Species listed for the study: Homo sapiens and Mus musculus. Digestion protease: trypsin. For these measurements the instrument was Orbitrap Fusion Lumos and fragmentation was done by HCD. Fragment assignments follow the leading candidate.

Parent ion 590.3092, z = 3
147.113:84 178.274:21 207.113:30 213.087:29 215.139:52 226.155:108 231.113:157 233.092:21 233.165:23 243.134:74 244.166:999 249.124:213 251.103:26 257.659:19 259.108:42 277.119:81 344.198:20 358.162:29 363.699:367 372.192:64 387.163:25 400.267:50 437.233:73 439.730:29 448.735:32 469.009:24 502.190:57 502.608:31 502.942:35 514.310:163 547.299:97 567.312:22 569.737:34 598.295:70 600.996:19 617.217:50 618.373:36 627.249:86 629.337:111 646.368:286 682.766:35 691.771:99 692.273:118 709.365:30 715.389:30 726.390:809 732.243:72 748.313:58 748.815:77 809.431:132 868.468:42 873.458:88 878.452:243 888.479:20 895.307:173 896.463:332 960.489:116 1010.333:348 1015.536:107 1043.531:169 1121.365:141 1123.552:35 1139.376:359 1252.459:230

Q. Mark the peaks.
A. y1+ +K 147.113, y3+ +PR 400.267, y4+ +N 514.310, y4++ 257.659, y5+ +D 629.337, y6+ +P 726.390, y6++ 363.699, y7+ +F 873.458, y7++ 437.233, y8+ +S 960.489, y9+ +Y 1123.552, b4+ 547.299, b5+ +V 646.368, b6+ +Y 809.431, b7+ +S 896.463, b7++ 448.735, b8+ +F 1043.531, y6-NH3+ 709.365, b7-H2O+ 878.452, b7-H2O++ 439.730, a5+ 618.373, a7+ 868.468, a8+ 1015.536, internal PD 213.087, internal YS-H2O 233.092, internal YS 251.103

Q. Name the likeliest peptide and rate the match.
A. NRIYVYSFPDNPRK
How sure: 98%

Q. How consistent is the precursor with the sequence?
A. Against the calculated m/z of 590.3092, the error is +0.1 ppm.

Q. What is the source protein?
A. WD repeat domain phosphoinositide-interacting protein 4 (WDR45, Q9Y484, Homo sapiens), residues 121 to 134.